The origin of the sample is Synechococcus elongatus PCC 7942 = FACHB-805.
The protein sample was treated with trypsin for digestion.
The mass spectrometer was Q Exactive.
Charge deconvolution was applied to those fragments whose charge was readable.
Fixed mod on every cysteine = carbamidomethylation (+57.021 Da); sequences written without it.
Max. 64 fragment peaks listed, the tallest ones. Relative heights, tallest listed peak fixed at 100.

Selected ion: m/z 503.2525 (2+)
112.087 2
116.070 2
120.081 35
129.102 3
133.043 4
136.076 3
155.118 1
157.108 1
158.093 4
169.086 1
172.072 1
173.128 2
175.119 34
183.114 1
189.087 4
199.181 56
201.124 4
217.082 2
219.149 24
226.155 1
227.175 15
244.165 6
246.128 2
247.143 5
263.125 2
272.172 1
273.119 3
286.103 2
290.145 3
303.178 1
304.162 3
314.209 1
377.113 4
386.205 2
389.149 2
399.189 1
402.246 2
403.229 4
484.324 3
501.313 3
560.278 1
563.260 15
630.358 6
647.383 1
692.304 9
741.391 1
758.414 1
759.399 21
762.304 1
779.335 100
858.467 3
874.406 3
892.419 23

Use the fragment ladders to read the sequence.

In neutral form, the 2+ precursor at m/z 503.2525 has a mass of 1004.490 Da.

y series, read from the C-terminus, beginning at water plus a proton (19.018):
y1 175.119: +156.101 = R
y2 290.145: +115.026 = D
y3 403.229: +113.084 = L/I
y4 563.260: +160.031 = C(+57.02)
y5 692.304: +129.044 = E
y6 779.335: +87.031 = S
y7 892.419: +113.084 = L/I
Subtracting the last y ion from MH+: 113.08 = L/I

b ladder as read from the N-terminus, with a proton (1.007) as the base:
b2 227.175: +226.168 = tentatively L/I + L/I
b3 314.209: +87.034 = S

The peptide that matches is ILSECLDR, with a calculated mass of 1004.496 Da. Telling L from I takes more than these masses.

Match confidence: high
Marked peaks: 112.09 = imm. R-NH3; 133.04 = imm. C(cam); 157.11 = y1-H2O; 158.09 = y1-NH3; 173.13 = int. LS-CO; 175.12 = y1; 183.11 = int. LS-H2O; 189.09 = int. SE-CO; 199.18 = a2; 201.12 = int. LS; 217.08 = int. SE; 227.18 = b2; 273.12 = y2-NH3; 290.15 = y2; 314.21 = b3; 377.11 = int. SEC; 386.21 = y3-NH3; 389.15 = int. CLD; 403.23 = y3; 563.26 = y4; 692.30 = y5; 762.30 = y6-NH3; 779.34 = y6; 874.41 = y7-H2O; 892.42 = y7